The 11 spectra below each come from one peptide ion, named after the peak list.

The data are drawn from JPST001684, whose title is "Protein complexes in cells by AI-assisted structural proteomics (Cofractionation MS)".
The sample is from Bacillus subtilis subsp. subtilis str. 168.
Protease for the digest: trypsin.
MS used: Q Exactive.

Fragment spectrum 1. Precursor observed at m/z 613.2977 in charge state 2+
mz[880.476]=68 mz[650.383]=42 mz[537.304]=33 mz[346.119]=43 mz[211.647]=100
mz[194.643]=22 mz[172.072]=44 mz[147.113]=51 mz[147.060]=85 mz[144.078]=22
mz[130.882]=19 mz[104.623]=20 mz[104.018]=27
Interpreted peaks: a2 144.078, y1 147.113, b2 172.072, b3 346.119, y4 537.304, y5 650.383, y7 880.476
Matches:
#1 NGC[+71.0371]TEIYNLK	90%
Neutral mass: 1224.581 Da

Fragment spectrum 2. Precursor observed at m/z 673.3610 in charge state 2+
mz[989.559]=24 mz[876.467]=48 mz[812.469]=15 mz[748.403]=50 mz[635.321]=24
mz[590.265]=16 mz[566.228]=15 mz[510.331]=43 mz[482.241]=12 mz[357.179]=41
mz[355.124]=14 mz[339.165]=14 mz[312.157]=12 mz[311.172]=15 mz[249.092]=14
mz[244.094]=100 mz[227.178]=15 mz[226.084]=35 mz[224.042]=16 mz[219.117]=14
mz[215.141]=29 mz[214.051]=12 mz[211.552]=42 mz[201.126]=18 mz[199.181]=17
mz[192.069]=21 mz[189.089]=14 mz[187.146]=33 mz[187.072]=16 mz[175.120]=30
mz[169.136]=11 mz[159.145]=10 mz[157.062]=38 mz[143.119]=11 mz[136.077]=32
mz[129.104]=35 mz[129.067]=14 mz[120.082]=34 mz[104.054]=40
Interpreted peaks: imm M 104.054, y1 175.120, int. II-CO 199.181, b2-H2O 226.084, int. II 227.178, b2 244.094, b3-H2O 339.165, b3 357.179, y5 635.321, y6 748.403, y7-CH4SO 812.469, y7 876.467, y8 989.559
Matches:
#1 ENIIQIAEM(+15.99)IR	99%
Molecular formula: C57H100N16O19S
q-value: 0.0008
Neutral mass: 1344.707 Da

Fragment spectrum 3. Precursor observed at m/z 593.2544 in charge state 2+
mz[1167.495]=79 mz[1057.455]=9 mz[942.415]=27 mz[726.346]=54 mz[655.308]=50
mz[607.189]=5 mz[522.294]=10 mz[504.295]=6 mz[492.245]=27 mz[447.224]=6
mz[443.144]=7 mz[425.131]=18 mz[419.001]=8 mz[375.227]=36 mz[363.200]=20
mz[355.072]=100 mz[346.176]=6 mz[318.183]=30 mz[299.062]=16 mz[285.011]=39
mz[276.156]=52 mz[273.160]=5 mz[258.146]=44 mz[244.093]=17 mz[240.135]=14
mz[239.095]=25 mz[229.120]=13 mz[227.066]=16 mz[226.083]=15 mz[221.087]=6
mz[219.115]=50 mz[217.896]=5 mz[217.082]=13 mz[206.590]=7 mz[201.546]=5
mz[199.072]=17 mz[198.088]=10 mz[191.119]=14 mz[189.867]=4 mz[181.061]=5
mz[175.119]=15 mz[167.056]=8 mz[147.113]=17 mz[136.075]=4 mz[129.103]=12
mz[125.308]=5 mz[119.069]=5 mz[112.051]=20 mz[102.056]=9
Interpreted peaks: imm E 102.056, imm Y 136.075, y1 175.119, b2-H2O 226.083, b2-NH3 227.066, b2 244.093, y3-NH3 346.176, y3 363.200, b4-NH3 443.144, y4 492.245, y5 655.308, y6 726.346, y8 942.415, y9 1057.455
Matches:
#1 QDSEAYESTR	99%
Molecular formula: C47H72N14O22
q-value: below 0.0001
Neutral mass: 1184.494 Da

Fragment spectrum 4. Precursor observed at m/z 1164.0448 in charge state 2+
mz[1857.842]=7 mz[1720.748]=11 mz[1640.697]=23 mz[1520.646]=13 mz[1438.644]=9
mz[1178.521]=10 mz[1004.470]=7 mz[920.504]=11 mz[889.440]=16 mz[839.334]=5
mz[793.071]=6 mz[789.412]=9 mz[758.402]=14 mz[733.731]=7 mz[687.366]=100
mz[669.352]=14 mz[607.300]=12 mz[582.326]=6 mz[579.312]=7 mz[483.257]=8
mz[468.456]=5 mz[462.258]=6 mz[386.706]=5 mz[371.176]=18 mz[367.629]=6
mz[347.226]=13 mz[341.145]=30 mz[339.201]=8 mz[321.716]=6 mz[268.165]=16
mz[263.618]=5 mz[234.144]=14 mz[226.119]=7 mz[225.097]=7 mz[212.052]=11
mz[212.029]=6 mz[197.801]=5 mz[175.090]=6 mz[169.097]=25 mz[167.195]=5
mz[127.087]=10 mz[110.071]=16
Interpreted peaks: imm H 110.071, int. PA 169.097, a2 175.090, int. HS 225.097, int. PQ 226.119, y2 234.144, int. PAV 268.165, int. PQD 341.145, y3 347.226, b4 371.176, y4 462.258, b6 607.300, y6-H2O 669.352, y6 687.366, y7 758.402, b8-H2O 789.412, y8 889.440, b9 920.504, y9 1004.470, y10 1178.521, b13 1438.644, y13 1520.646, b15 1640.697, b16-NH3 1720.748, y16 1857.842
Matches:
#1 AMPAVHSLLNDC[+71.0371]DMAPQDLSK	90%
Neutral mass: 2326.075 Da

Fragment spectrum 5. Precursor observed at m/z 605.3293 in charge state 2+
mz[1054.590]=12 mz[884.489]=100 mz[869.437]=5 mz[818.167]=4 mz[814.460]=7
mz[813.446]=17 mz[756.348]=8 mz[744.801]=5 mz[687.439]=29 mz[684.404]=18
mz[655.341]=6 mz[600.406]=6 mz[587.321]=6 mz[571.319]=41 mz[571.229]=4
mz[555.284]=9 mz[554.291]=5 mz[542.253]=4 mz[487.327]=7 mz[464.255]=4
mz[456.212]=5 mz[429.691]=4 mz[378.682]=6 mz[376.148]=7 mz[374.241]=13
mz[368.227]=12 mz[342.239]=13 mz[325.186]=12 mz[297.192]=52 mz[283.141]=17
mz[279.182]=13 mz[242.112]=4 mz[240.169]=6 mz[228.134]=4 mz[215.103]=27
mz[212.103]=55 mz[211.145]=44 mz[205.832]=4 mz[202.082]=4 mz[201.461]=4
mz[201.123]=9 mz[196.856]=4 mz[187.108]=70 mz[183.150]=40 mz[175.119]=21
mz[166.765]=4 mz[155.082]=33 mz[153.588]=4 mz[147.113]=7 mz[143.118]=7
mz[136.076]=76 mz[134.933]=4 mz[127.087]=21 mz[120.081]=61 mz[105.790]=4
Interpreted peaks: imm F 120.081, imm Y 136.076, y1 147.113, y3 374.241, b3 376.148, y4 487.327, y5 600.406, y6 687.439
Matches:
#1 (-17.03)-QTYFSLINIK	99%
Molecular formula: C58H88N12O16
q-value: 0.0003
Neutral mass: 1208.644 Da

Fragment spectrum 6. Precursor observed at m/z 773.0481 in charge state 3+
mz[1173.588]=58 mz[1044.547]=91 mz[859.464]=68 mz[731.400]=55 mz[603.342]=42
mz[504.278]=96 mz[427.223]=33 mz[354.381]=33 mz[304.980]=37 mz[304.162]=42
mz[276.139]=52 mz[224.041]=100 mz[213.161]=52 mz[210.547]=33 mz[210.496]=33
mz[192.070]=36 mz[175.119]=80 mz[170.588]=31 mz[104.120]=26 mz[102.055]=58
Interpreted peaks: imm E 102.055, y1 175.119, b2 276.139, y2 304.162, int. PTLD 427.223, y4 504.278, y5 603.342, y6 731.400, y7 859.464, y9 1044.547, y10 1173.588
Matches:
#1 M(+15.99)KEPTLDEALEGQQQVTVER	90%
Molecular formula: C96H161N27O37S
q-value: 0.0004
Neutral mass: 2316.122 Da

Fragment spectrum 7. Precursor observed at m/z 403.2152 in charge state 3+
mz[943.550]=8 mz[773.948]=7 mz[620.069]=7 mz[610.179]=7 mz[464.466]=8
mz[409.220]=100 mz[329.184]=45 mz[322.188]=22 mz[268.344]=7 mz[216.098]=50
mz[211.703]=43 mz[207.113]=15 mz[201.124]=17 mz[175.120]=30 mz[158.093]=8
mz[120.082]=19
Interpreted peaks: imm F 120.082, y1-NH3 158.093, y1 175.120, int. LS 201.124, b2 216.098, y2 322.188, b3 329.184, y3 409.220
Matches:
#1 TNLLEDLSFR	99%
Molecular formula: C53H86N14O18
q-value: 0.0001
Neutral mass: 1206.624 Da

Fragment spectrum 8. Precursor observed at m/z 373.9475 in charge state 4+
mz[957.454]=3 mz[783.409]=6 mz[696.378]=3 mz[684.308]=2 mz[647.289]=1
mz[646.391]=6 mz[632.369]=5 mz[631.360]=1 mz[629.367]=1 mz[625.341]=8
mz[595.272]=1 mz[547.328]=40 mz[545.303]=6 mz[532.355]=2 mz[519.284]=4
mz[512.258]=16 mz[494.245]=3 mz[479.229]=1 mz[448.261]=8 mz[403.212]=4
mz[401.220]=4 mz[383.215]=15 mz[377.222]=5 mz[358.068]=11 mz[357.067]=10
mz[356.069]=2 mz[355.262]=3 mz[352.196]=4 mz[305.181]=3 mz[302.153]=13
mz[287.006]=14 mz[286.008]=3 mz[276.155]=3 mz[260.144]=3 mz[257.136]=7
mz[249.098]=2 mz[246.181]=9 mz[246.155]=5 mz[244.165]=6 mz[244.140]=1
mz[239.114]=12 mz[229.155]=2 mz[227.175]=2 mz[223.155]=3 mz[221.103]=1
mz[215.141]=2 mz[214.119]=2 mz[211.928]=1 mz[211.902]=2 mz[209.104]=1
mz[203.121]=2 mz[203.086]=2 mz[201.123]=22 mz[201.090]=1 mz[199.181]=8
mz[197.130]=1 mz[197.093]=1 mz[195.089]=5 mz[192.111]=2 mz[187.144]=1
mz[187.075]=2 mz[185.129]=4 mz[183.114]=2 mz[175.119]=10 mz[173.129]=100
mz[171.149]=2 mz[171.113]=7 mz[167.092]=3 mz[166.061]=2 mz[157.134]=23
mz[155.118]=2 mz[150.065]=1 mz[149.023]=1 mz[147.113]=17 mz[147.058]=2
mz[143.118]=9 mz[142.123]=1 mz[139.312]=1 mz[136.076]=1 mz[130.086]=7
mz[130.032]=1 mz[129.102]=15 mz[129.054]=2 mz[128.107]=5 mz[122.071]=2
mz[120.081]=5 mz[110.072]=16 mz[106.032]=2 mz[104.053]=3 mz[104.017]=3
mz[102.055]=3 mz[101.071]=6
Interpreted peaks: imm E 102.055, imm H 110.072, a2 157.134, y1 175.119, b2 185.129, y3++ 192.111, y2 246.155, int. LTH 352.196, y3 383.215, y8++ 479.229, y4-H2O 494.245, y4 512.258, y5 625.341, y6 696.378, y7 783.409, y8 957.454
Matches:
#1 ALTHLC[+71.0371]SALEHAR	90%
Neutral mass: 1491.761 Da

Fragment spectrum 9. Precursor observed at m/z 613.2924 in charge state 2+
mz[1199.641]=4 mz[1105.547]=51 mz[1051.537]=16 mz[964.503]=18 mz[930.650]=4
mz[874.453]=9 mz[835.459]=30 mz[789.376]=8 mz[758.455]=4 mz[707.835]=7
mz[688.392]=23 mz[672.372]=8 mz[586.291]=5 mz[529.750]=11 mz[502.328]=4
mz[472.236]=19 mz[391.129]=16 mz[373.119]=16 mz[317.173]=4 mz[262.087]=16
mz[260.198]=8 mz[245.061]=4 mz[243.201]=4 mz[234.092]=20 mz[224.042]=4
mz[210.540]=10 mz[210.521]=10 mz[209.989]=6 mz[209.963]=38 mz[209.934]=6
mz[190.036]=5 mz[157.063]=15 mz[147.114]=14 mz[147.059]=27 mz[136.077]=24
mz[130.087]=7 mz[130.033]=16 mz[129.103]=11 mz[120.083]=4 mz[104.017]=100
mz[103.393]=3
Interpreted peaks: imm F 120.083, y1-H2O 129.103, y1-NH3 130.087, a1 147.059, y1 147.114, a2 234.092, y2 260.198, b2 262.087, b3-H2O 373.119, b3 391.129, y4 502.328, y6 688.392, y7 835.459, y8 964.503, y9 1051.537
Matches:
#1 C[+71.0371]SEFGEELIK	90%
Neutral mass: 1224.570 Da

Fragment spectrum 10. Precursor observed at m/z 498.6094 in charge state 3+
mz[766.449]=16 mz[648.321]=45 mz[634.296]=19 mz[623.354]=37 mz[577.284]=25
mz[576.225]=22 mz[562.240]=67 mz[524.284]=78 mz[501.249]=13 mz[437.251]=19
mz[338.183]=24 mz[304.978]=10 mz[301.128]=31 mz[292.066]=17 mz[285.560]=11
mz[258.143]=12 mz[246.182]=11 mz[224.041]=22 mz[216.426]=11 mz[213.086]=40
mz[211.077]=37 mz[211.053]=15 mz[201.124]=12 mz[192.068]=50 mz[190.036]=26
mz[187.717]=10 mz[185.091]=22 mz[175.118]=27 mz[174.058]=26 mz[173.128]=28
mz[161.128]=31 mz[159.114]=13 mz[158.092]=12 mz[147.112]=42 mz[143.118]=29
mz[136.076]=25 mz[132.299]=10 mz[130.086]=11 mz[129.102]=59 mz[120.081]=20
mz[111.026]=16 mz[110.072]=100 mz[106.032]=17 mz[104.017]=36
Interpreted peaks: imm H 110.072, imm Y 136.076, y1-NH3 158.092, a2 173.128, y1 175.118, b2 201.124, b3 338.183, y3 437.251, b4 501.249, y4 524.284, y5 623.354
Matches:
#1 SIHYVATVVSVYR	99%
Molecular formula: C69H108N18O19
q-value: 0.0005
Neutral mass: 1492.806 Da

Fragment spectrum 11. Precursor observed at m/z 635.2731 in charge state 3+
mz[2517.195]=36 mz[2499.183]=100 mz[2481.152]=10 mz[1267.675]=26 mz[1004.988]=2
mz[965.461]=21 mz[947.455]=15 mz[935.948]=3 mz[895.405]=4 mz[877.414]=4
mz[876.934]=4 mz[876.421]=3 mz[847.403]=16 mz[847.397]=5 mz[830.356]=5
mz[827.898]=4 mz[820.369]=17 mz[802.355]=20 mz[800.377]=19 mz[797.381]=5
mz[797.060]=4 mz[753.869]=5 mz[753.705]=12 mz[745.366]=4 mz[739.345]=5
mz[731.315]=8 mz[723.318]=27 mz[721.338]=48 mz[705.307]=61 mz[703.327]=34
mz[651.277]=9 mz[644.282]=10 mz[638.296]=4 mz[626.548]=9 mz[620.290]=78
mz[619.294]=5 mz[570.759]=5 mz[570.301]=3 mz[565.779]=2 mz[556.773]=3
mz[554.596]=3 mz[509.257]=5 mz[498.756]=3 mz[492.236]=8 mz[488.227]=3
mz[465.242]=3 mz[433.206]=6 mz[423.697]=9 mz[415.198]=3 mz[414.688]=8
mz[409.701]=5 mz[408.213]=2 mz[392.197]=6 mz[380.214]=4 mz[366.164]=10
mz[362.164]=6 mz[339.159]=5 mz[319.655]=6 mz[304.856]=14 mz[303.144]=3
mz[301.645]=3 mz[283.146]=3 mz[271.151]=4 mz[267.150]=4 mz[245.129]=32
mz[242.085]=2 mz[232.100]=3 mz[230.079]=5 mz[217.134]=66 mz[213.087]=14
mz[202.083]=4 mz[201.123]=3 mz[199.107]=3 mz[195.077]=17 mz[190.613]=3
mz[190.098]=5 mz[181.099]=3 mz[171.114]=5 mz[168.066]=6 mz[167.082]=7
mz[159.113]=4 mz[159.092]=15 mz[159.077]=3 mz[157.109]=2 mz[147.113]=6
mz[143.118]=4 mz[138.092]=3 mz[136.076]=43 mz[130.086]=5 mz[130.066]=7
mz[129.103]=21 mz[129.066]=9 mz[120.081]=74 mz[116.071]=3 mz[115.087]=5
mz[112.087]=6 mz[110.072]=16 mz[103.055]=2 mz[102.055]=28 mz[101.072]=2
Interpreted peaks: imm E 102.055, imm R-NH3 112.087, imm Y 136.076, y1-H2O 157.109, imm W 159.092, y3 433.206, b6 644.282, y5 651.277, b7 830.356, y7-CH4SO 847.403
Matches:
#1 RSGNDNWYM(+15.99)LSMEER	85%
Molecular formula: C78H118N24O28S2
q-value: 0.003
Neutral mass: 1902.797 Da